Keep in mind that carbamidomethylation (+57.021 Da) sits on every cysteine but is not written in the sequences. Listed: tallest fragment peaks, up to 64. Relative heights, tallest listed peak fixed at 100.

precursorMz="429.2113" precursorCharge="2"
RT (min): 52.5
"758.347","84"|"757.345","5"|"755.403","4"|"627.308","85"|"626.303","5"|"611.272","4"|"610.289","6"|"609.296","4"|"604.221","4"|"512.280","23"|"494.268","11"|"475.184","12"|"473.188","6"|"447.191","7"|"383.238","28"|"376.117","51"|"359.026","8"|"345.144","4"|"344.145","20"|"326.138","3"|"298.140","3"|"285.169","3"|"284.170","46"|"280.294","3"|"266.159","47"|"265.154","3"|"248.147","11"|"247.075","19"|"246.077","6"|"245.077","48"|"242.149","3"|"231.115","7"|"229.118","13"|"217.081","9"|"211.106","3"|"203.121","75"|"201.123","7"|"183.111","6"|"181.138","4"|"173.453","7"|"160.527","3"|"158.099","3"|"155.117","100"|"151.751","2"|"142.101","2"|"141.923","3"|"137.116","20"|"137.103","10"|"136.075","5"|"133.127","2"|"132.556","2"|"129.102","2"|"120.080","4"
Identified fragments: 284.170: y2; 383.238: y3; 512.280: y4; 627.308: y5; 758.347: y6; 231.115: b2; 475.184: b4; 137.116: y1-H2O; 266.159: y2-H2O; 494.268: y4-H2O; 609.296: y5-H2O; 203.121: a2; 447.191: a4; 201.123: int EV-CO; 211.106: int EV-H2O; 217.081: int DE-CO; 229.118: int EV; 245.077: int DE; 247.075: int MD; 344.145: int DEV; 376.117: int MDE; 473.188: int DEVE
Top candidate: VMDEVEK(+8) [very strong, 99%]
Modifications: a heavy SILAC label on K7
Chemical formula: C29[13C]6H60N6[15N]2O14S
Mass error: -1.3 ppm
Intensity explained: 73%
Protein: Putative RNA-binding protein Luc7-like 2 (LUC7L2, Q9Y383)
Protein's organism: Homo sapiens
Measured neutral mass: 856.408 Da

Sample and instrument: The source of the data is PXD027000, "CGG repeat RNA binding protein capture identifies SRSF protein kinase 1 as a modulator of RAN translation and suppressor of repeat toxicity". The sample originates from Homo sapiens. Sample details: strain: HEK293T; material: cells; extract: FLAG pull-down of PP7-tagged RNA. The peptides result from digestion with trypsin. How were the spectra acquired? On Orbitrap Fusion, using HCD.